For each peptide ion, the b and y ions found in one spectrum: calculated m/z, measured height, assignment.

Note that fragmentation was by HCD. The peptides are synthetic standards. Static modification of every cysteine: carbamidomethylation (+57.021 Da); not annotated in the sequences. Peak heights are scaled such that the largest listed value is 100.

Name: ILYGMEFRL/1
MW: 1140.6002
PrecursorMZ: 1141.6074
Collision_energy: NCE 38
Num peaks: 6
227.175 24 b2
435.271 20 y3
447.260 9 b4
752.376 5 y6
1010.513 5 b8
1028.523 100 y8

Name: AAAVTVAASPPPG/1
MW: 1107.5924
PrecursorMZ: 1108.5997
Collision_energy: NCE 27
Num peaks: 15
173.092 4 y2
214.119 1 b3
270.145 12 y3
313.187 1 b4
367.198 100 y4
414.235 2 b5
454.230 6 y5
513.303 4 b6
584.340 5 b7
596.304 1 y7
655.377 3 b8
695.372 1 y8
742.409 5 b9
839.462 2 b10
936.515 1 b11

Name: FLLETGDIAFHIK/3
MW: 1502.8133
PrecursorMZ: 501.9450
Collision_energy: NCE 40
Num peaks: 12
147.113 68 y1
260.197 44 y2
261.160 92 b2
374.244 13 b3
397.256 92 y3
544.324 68 y4
615.361 100 y5
728.445 36 y6
843.472 17 y7
900.494 42 y8
1001.541 54 y9
1130.584 14 y10

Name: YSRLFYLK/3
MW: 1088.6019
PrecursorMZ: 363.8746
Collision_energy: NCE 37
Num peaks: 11
147.113 98 y1
204.106 1 b3²⁺
251.103 2 b2
260.197 35 y2
407.204 27 b3
423.260 9 y3
463.777 5 y7²⁺
520.288 7 b4
570.329 2 y4
667.356 100 b5
683.413 2 y5

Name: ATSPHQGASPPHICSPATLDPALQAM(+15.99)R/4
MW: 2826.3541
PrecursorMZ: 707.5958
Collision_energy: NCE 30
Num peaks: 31
173.092 1 b2
175.119 6 y1
317.671 2 y5²⁺
322.154 3 y2
393.191 17 y3
401.716 100 y7²⁺
459.229 7 y8²⁺
494.236 7 b5
521.250 36 y4
584.778 7 b12²⁺
599.949 6 b18³⁺
622.294 15 b6
634.334 42 y5
679.316 2 b7
705.371 26 y6
708.337 3 b21³⁺
721.336 15 b14²⁺
750.353 7 b8
764.852 34 b15²⁺
802.424 75 y7
813.378 5 b16²⁺
837.385 18 b9
848.897 62 b17²⁺
899.420 42 b18²⁺
917.451 19 y8
947.469 6 y17²⁺
955.963 9 b19²⁺
1013.476 73 b20²⁺
1097.521 9 b22²⁺
1168.549 7 b12
1281.633 5 b13

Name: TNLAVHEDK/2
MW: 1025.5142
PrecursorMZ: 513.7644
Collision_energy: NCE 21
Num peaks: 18
147.113 11 y1
216.098 100 b2
262.140 23 y2
329.182 45 b3
383.198 5 b7²⁺
391.182 12 y3
400.219 22 b4
406.219 13 y7²⁺
463.241 26 y8²⁺
499.287 12 b5
528.241 39 y4
627.310 42 y5
636.346 10 b6
698.347 94 y6
765.389 19 b7
811.431 79 y7
880.416 12 b8
925.474 3 y8

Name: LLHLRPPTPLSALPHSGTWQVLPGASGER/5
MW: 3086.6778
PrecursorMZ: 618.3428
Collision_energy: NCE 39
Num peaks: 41
175.119 15 y1
181.095 1 y3²⁺
227.175 4 b2
244.162 1 b6³⁺
304.162 1 y2
317.213 1 b5²⁺
337.167 34 y7²⁺
361.183 3 y3
364.234 17 b3
365.740 2 b6²⁺
393.709 1 y8²⁺
414.266 1 b7²⁺
448.215 6 y4
464.790 4 b8²⁺
477.318 3 b4
513.316 2 b9²⁺
519.252 7 y5
548.663 1 b15³⁺
569.858 4 b10²⁺
576.274 28 y6
577.674 1 b16³⁺
596.681 2 b17³⁺
630.363 4 b18³⁺
633.419 5 b5
648.893 7 b12²⁺
673.326 100 y7
692.390 1 b19³⁺
705.435 4 b13²⁺
735.076 1 b20³⁺
753.961 1 b14²⁺
786.410 5 y8
822.491 1 b15²⁺
866.007 1 b16²⁺
885.479 1 y9
894.518 1 b17²⁺
928.573 4 b8
945.041 2 b18²⁺
1038.081 2 b19²⁺
1102.110 2 b20²⁺
1296.779 1 b12
1409.863 6 b13

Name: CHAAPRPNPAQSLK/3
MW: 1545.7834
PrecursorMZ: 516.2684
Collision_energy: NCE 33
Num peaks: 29
147.113 24 y1
260.197 6 y2
298.097 48 b2
322.192 1 y6²⁺
347.166 2 b6²⁺
347.229 6 y3
369.134 14 b3
427.740 1 y8²⁺
440.171 7 b4
452.714 7 b8²⁺
475.287 1 y4
501.240 2 b9²⁺
505.791 1 y9²⁺
536.759 12 b10²⁺
554.317 21 y10²⁺
589.836 31 y11²⁺
600.788 16 b11²⁺
625.354 100 y12²⁺
643.377 5 y6
644.304 16 b12²⁺
693.325 1 b6
693.884 5 y13²⁺
700.846 1 b13²⁺
757.420 1 y7
790.378 1 b7
854.473 4 y8
1072.510 2 b10
1107.627 1 y10
1287.601 1 b12

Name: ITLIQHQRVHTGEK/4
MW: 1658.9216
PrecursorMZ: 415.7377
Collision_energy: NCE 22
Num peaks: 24
147.113 2 y1
215.139 12 b2
217.616 1 y4²⁺
276.155 1 y2
276.156 1 y7³⁺
286.145 1 y5²⁺
328.223 1 b3
333.177 1 y3
364.528 1 y9³⁺
407.215 2 y10³⁺
413.730 1 y7²⁺
434.225 1 y4
444.909 10 y11³⁺
477.759 3 y8²⁺
482.604 64 y12³⁺
505.279 1 b13³⁺
516.286 100 y13³⁺
546.289 8 y9²⁺
571.283 1 y5
610.318 13 y10²⁺
666.860 21 y11²⁺
670.352 1 y6
723.402 1 y12²⁺
954.512 1 y8

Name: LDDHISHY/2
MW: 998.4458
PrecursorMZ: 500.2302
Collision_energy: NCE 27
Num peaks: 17
182.081 35 y1
229.118 20 b2
319.140 22 y2
328.661 30 y5²⁺
344.145 10 b3
386.175 100 y6²⁺
406.172 40 y3
409.693 55 b7²⁺
443.688 84 y7²⁺
481.204 28 b4
519.256 35 y4
594.288 19 b5
656.315 26 y5
681.320 20 b6
771.342 37 y6
818.379 22 b7
886.369 47 y7

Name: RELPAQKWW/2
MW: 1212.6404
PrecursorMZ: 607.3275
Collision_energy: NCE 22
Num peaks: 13
205.097 6 y1
286.151 1 b2
391.176 33 y2
399.235 11 b3
412.243 3 b7²⁺
505.283 100 b8²⁺
519.271 7 y3
567.325 7 b5
647.330 2 y4
695.383 26 b6
815.420 5 y6
823.478 68 b7
1009.558 5 b8